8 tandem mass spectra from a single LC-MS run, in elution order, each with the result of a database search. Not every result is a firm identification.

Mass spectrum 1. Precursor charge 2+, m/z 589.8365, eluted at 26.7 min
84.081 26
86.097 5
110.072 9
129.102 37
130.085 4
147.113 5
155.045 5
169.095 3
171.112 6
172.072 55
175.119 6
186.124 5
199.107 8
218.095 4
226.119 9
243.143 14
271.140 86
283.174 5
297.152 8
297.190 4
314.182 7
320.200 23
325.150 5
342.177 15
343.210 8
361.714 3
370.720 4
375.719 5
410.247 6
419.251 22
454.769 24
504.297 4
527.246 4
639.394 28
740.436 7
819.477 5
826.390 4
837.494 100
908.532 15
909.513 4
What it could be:
- GNVAPTPAKPAR (confidence 0.99)
Labelled peaks:
84.081: immonium K-NH3
155.045: b2-NH3+
171.112: internal-VA
172.072: b2+
175.119: y1+
199.107: internal-PT
243.143: a3+
271.140: b3+
297.190: internal-PAK
314.182: a4+
320.200: y6++
325.150: b4-NH3+
342.177: b4+
343.210: y3+
370.720: y7++
410.247: y8-H2O++
419.251: y8++
454.769: y9++
639.394: y6+
740.436: y7+
819.477: y8-H2O+
837.494: y8+
908.532: y9+

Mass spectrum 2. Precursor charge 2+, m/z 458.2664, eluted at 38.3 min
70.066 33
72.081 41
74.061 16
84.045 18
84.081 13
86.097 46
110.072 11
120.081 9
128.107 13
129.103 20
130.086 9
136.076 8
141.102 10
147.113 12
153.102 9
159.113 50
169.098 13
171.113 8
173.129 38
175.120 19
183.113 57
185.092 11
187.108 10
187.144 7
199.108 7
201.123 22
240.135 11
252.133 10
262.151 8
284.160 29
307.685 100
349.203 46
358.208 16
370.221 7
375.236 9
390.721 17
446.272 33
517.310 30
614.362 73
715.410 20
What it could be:
- VTTPAALSR (confidence 0.99)
Labelled peaks:
70.066: immonium P
72.081: immonium V
74.061: immonium T
86.097: immonium L/I
141.102: internal-PA-CO
169.098: internal-PA
171.113: internal-TP-CO
173.129: a2+
175.120: y1+
183.113: b2-H2O+
199.108: internal-TP
201.123: b2+
240.135: internal-PAA
262.151: y2+
284.160: b3-H2O+
307.685: y6++
349.203: y7-H2O++
358.208: y7++
375.236: y3+
446.272: y4+
517.310: y5+
614.362: y6+
715.410: y7+

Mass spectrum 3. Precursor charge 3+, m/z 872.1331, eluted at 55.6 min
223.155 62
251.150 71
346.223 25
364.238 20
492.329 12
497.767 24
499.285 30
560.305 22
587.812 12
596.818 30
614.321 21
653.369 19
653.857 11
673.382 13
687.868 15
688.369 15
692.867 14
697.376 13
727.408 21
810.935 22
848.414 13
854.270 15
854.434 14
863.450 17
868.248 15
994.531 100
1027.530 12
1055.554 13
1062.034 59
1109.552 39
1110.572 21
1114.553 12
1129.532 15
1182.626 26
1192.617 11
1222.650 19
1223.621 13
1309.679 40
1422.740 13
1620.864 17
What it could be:
- HILKPGTTESGALSLDPSHIGDLQK (confidence 0.90)
Labelled peaks:
223.155: a2+
251.150: b2+
346.223: b3-H2O+
364.238: b3+
492.329: b4+
497.767: y9++
560.305: y5+
587.812: b12-H2O++
596.818: b12++
653.369: b13++
673.382: y6+
687.868: b14-H2O++
688.369: b14-NH3++
810.935: b16++
994.531: y9+
1062.034: y21++
1109.552: y10+
1182.626: y23++
1192.617: b12+
1222.650: y11+
1309.679: y12+
1422.740: y13+
1620.864: b16+

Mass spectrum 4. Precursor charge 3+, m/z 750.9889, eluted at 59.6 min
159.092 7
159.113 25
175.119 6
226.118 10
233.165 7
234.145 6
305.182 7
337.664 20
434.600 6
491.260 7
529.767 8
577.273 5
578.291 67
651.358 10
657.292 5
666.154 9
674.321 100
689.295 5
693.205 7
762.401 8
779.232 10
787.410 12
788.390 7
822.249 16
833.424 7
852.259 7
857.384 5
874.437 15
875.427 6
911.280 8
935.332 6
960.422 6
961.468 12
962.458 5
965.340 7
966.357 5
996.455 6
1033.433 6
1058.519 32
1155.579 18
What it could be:
- SVPQEEEIMPPSSLPSNNSR + an iron(III) ion in place of three protons (+52.911 Da) (site open) (confidence 0.90)
Labelled peaks:
159.113: a2+
175.119: y1+
226.118: internal-PQ
337.664: y6++
529.767: y10++
577.273: y5+
578.291: y11++
657.292: y6-NH3+
666.154: internal-PQE[Cation:Fe]EE
674.321: y6+
787.410: y7+
852.259: b7+
874.437: y8+
961.468: y9+
965.340: b8+
1058.519: y10+
1155.579: y11+

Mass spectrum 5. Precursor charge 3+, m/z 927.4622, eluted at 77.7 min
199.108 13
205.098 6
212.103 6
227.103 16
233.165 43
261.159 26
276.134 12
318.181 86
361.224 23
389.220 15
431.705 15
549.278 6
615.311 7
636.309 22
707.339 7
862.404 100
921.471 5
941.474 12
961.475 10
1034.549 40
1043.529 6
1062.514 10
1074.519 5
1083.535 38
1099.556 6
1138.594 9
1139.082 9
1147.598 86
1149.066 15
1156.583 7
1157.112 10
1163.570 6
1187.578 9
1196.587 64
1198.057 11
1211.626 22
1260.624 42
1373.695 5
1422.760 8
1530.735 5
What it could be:
- LFGAPEPSTIARS[Phospho]LPTTVPESPNYR (confidence 0.50)
- LFGAPEPS[Phospho]TIARSLPTTVPESPNYR (confidence 0.30)
- LFGAPEPST[Phospho]IARSLPTTVPESPNYR (confidence 0.20)
The site of the modification is ambiguous.
Labelled peaks, assuming the first:
199.108: internal-PT
205.098: internal-FG
212.103: internal-PN
227.103: internal-PE
233.165: a2+
261.159: b2+
276.134: internal-FGA
318.181: b3+
361.224: a4+
389.220: b4+
431.705: y7++
549.278: y4+
615.311: b6+
636.309: y5+
862.404: y7+
961.475: y8+
1034.549: y19-H3PO4++
1062.514: y9+
1074.519: y19-H2O++
1083.535: y19++
1147.598: y21-H3PO4++
1163.570: y10+
1187.578: y21-H2O++
1196.587: y21++
1211.626: y23-H3PO4++
1260.624: y11+
1373.695: y12+
1422.760: b14-H3PO4+

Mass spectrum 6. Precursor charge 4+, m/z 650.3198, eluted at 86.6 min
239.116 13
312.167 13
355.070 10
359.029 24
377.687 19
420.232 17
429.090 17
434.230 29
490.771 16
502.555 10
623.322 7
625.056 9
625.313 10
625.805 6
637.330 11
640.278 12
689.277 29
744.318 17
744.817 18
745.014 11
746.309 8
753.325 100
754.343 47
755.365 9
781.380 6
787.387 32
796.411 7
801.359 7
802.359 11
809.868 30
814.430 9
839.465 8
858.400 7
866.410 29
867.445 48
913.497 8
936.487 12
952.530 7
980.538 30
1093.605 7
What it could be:
- THLRDMIILPEMVGSMVGVYNGK + a calcium ion in place of two protons (+37.947 Da) (site open) (confidence 0.40)
Labelled peaks:
239.116: b2+
312.167: b5++
377.687: b6++
434.230: b7++
490.771: b8++
623.322: b5+
625.056: y22++++
625.313: y22++++ M+1
637.330: y6+
744.318: y14-H2O++
744.817: y14-NH3++
753.325: y14++
787.387: y21+++
801.359: y15-NH3++
809.868: y15++
866.410: b15++
867.445: b7+
980.538: b8+
1093.605: b9+

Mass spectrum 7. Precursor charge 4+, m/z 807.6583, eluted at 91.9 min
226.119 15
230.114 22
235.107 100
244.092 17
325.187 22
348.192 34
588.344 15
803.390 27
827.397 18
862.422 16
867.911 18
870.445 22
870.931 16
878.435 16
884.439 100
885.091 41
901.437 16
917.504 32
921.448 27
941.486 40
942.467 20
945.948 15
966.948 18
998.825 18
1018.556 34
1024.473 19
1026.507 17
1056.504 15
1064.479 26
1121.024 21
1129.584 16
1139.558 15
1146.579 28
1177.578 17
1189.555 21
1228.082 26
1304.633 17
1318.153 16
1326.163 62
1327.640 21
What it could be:
- SFLTQPVTLLDIYTHWQQTSELGQKQK and a potassium ion in place of a proton (+37.956 Da), position not fixed by the fragments (confidence 0.40)
Labelled peaks:
226.119: internal-QP
230.114: internal-TQ
235.107: b2+
325.187: internal-QPV
348.192: b3+
588.344: y5+
884.439: b15++
917.504: y8+
1018.556: y9+
1121.024: y18++
1129.584: y10-NH3+
1177.578: y19++
1326.163: y22++

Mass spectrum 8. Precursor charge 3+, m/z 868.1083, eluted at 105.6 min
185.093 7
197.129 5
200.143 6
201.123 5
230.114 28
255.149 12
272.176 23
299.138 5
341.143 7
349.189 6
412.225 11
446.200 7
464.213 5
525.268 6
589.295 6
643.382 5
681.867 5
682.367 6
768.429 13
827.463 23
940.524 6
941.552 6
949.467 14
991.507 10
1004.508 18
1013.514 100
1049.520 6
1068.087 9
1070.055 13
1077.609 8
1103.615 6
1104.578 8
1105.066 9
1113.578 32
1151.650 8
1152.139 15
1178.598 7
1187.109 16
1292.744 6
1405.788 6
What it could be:
- TGAFSIPVIQIVYETLKDQQEGK plus a calcium ion in place of two protons (+37.947 Da), site not determined (confidence 0.40)
Labelled peaks:
197.129: internal-PV
201.123: internal-SI
230.114: b3+
446.200: b5-H2O+
464.213: b5+
589.295: y5+
1004.508: y17-H2O++
1013.514: y17++
1070.055: y18++
1105.066: y19-NH3++
1113.578: y19++
1178.598: y20-NH3++
1187.109: y20++

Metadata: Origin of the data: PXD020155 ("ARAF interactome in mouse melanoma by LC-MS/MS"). The sample material stems from Mus musculus. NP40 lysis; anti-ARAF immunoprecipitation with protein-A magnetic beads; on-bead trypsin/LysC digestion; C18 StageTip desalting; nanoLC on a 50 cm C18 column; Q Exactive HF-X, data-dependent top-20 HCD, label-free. Conditions of this sample: strain: NRAS-mutated mouse melanoma cells; material: cultured melanoma cells; medium: HAM F-12 with 10% fetal bovine serum; extract: anti-ARAF immunoprecipitation, on-bead tryptic digest. Proteolysis: trypsin. Mass spectrometer Q Exactive HF-X, fragmentation HCD.